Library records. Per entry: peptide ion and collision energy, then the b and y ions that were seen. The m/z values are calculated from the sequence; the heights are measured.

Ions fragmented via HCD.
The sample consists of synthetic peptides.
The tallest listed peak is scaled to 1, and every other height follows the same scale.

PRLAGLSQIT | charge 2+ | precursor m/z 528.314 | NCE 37
120.066 / 0.13 <y_1>,
233.150 / 0.11 <y_2>,
248.156 / 0.01 <b_5 2+>,
254.161 / 0.05 <b_2>,
304.698 / 0.06 <b_6 2+>,
348.214 / 0.09 <b_7 2+>,
367.245 / 0.01 <b_3>,
412.243 / 0.05 <b_8 2+>,
438.282 / 0.05 <b_4>,
468.785 / 0.01 <b_9 2+>,
495.304 / 0.20 <b_5>,
608.388 / 0.36 <b_6>,
695.420 / 0.24 <b_7>,
823.478 / 1.00 <b_8>,
936.562 / 0.03 <b_9>

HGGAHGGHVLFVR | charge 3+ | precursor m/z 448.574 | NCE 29
175.119 / 0.25 <y_1>,
195.088 / 0.22 <b_2>,
230.606 / 0.11 <b_5 2+>,
252.109 / 0.07 <b_3>,
259.117 / 0.09 <b_6 2+>,
274.187 / 0.05 <y_2>,
287.628 / 0.10 <b_7 2+>,
323.146 / 0.18 <b_4>,
356.157 / 0.92 <b_8 2+>,
385.737 / 0.25 <y_6 2+>,
405.691 / 0.33 <b_9 2+>,
414.248 / 0.07 <y_7 2+>,
421.256 / 0.27 <y_3>,
442.759 / 0.25 <y_8 2+>,
460.205 / 0.12 <b_5>,
462.233 / 0.20 <b_10 2+>,
511.288 / 0.29 <y_9 2+>,
517.227 / 0.07 <b_6>,
534.340 / 1.00 <y_4>,
535.768 / 0.08 <b_11 2+>,
546.807 / 0.04 <y_10 2+>,
574.248 / 0.23 <b_7>,
575.317 / 0.14 <y_11 2+>,
585.302 / 0.02 <b_12 2+>,
603.828 / 0.98 <y_12 2+>,
633.408 / 0.69 <y_5>,
711.307 / 0.09 <b_8>,
770.467 / 0.08 <y_6>,
827.489 / 0.09 <y_7>,
884.510 / 0.21 <y_8>

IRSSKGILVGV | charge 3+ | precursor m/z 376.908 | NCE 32
118.086 / 1.00 <y_1>,
175.108 / 0.99 <y_2>,
270.192 / 0.08 <b_2>,
274.176 / 0.02 <y_3>,
286.679 / 0.03 <b_5 2+>,
315.190 / 0.08 <b_6 2+>,
357.224 / 0.04 <b_3>,
371.732 / 0.26 <b_7 2+>,
386.750 / 0.28 <y_8 2+>,
428.274 / 0.18 <b_8 2+>,
444.257 / 0.09 <b_4>,
506.319 / 0.03 <b_10 2+>,
572.352 / 0.35 <b_5>,
629.373 / 0.44 <b_6>,
742.457 / 0.40 <b_7>,
772.493 / 0.12 <y_8>,
855.541 / 0.08 <b_8>

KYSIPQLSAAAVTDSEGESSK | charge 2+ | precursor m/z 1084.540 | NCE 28
147.113 / 0.04 <y_1>,
321.177 / 0.04 <y_3>,
492.282 / 0.28 <b_4>,
507.241 / 0.07 <y_5>,
723.316 / 0.11 <y_7>,
838.902 / 0.14 <y_17 2+>,
895.444 / 0.04 <y_18 2+>,
939.390 / 0.17 <y_9>,
1038.459 / 0.11 <y_10>,
1109.496 / 0.11 <y_11>,
1180.533 / 0.11 <y_12>,
1229.689 / 0.08 <b_12>,
1251.570 / 0.06 <y_13>,
1338.602 / 0.19 <y_14>,
1445.763 / 0.08 <b_14>,
1451.686 / 0.09 <y_15>,
1532.796 / 0.04 <b_15>,
1676.797 / 1.00 <y_17>

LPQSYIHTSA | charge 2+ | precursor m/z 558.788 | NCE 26
177.087 / 0.02 <y_2>,
211.144 / 0.07 <b_2>,
278.135 / 0.05 <y_3>,
339.203 / 0.02 <b_3>,
346.174 / 0.01 <y_6 2+>,
415.194 / 0.07 <y_4>,
420.224 / 0.05 <b_7 2+>,
426.235 / 0.01 <b_4>,
453.719 / 0.03 <y_8 2+>,
470.748 / 0.10 <b_8 2+>,
502.246 / 1.00 <y_9 2+>,
514.264 / 0.04 <b_9 2+>,
528.278 / 0.03 <y_5>,
589.298 / 0.03 <b_5>,
691.341 / 0.03 <y_6>,
702.382 / 0.03 <b_6>,
778.373 / 0.12 <y_7>,
839.441 / 0.04 <b_7>,
906.432 / 0.11 <y_8>,
940.489 / 0.01 <b_8>,
1003.484 / 0.06 <y_9>

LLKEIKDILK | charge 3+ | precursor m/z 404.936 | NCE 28
147.113 / 0.56 <y_1>,
227.175 / 0.11 <b_2>,
260.197 / 0.26 <y_2>,
365.247 / 0.25 <y_6 2+>,
373.281 / 0.21 <y_3>,
420.763 / 0.19 <b_7 2+>,
477.305 / 0.13 <b_8 2+>,
484.313 / 0.26 <b_4>,
488.308 / 0.24 <y_4>,
493.816 / 0.85 <y_8 2+>,
550.358 / 1.00 <y_9 2+>,
616.403 / 0.21 <y_5>,
729.487 / 0.16 <y_6>,
840.519 / 0.28 <b_7>,
858.529 / 0.54 <y_7>

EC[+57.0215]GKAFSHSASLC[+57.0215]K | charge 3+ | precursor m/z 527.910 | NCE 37
147.113 / 0.40 <y_1>,
290.081 / 0.12 <b_2>,
307.143 / 1.00 <y_2>,
347.102 / 0.01 <b_3>,
347.155 / 0.01 <b_6 2+>,
401.697 / 0.21 <y_7 2+>,
420.228 / 0.15 <y_3>,
445.213 / 0.14 <y_8 2+>,
459.200 / 0.08 <b_8 2+>,
502.716 / 0.05 <b_9 2+>,
507.260 / 0.29 <y_4>,
518.748 / 0.09 <y_9 2+>,
538.235 / 0.02 <b_10 2+>,
546.234 / 0.05 <b_5>,
554.266 / 0.19 <y_10 2+>,
578.297 / 0.32 <y_5>,
581.751 / 0.05 <b_11 2+>,
618.314 / 0.05 <y_11 2+>,
638.293 / 0.04 <b_12 2+>,
646.824 / 0.11 <y_12 2+>,
665.329 / 0.68 <y_6>,
693.302 / 0.02 <b_6>,
718.308 / 0.02 <b_13 2+>,
726.840 / 0.03 <y_13 2+>,
780.334 / 0.04 <b_7>,
802.388 / 0.13 <y_7>,
889.420 / 0.12 <y_8>,
917.393 / 0.01 <b_8>,
1036.488 / 0.07 <y_9>,
1107.525 / 0.07 <y_10>